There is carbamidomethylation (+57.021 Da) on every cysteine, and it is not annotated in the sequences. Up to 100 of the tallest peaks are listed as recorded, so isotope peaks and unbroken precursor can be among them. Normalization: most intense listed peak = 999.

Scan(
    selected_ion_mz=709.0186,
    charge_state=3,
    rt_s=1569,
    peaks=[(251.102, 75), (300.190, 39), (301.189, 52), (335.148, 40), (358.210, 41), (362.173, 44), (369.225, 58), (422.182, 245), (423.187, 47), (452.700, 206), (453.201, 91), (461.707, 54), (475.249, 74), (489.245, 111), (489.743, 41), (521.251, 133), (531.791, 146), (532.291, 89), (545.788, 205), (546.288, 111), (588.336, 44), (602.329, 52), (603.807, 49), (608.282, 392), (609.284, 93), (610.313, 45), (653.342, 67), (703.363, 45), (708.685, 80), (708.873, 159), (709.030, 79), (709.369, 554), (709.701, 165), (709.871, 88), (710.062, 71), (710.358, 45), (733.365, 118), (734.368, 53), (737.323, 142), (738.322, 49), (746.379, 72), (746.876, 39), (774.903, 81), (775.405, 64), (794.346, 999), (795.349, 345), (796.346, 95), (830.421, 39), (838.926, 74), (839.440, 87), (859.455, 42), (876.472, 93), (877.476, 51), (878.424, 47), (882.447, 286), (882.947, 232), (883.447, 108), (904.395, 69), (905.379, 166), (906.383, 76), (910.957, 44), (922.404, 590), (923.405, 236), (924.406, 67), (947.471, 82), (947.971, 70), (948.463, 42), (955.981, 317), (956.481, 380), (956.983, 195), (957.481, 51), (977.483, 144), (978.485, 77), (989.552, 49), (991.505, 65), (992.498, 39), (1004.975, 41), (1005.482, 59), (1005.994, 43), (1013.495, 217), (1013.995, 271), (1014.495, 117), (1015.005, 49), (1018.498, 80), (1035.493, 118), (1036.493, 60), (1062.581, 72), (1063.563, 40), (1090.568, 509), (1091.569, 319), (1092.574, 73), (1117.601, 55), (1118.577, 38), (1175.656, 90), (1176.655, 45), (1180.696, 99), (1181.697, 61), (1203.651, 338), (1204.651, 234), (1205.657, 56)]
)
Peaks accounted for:
ion	m/z
y7	794.346
y8	922.404
b9	1090.568
y5	608.282
y16 2+ 13C	956.481
y7 13C	795.349
b10	1203.651
b9 13C	1091.569
y16 2+	955.981
y15 2+	882.447
y17 2+ 13C	1013.995
y3	422.182
y8 13C	923.405
b10 13C	1204.651
y15 2+ 13C	882.947
y17 2+	1013.495
y8-H2O 2+	452.700
b9 2+	545.788
y16 2+ 13C2	956.983
y8-NH3	905.379
b8	977.483
y6	737.323
y4	521.251
b6	733.365
y9	1035.493
y17 2+ 13C2	1014.495
b8 2+	489.245
b9 2+ 13C	546.288
y15 2+ 13C2	883.447
y7 13C2	796.346
y5 13C	609.284
y8-H2O 2+ 13C	453.201
a10	1175.656
y16-NH3 2+	947.471
y13 2+	774.903
b8 13C	978.485
y8-NH3 13C	906.383
y14 2+	838.926
b9 13C2	1092.574
y16-NH3 2+ 13C	947.971
y8-H2O	904.395
y8 13C2	924.406
y13 2+ 13C	775.405
y9 13C	1036.493
y17-NH3 2+ 13C	1005.482
b10 13C2	1205.657
y8 2+	461.707
b6 13C	734.368
b10 2+	602.329
y16 2+ 13C3	957.481
y17 2+ 13C3	1015.005
y6 13C	738.322
y3 13C	423.187
a10 13C	1176.655
b3	362.173
y17-NH3 2+	1004.975
internal PFL	358.210
b8 2+ 13C	489.743
y2	335.148
b7	830.421
Plausible peptides:
1) VDFSQRPFLIQGESVSCR, 99%
Elemental formula: C92H145N27O29S | Calculated monoisotopic mass: 2124.0422 Da | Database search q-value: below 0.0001 | Species: Myxococcus xanthus | Measured neutral mass: 2124.034 Da | Residues the ladder does not order: C17-R18

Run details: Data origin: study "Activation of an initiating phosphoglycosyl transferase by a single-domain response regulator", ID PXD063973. Species of origin: Myxococcus xanthus DK 1622. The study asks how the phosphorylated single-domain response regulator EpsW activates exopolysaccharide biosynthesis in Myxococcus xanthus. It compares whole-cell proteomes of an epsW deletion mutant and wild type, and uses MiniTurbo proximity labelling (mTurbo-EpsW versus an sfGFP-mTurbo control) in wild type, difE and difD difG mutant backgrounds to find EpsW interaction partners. Sample conditions: strain: DK1622 background; material: cells. The proteins were cleaved with trypsin. Instrument: Orbitrap Exploris 480 (fragmentation by HCD).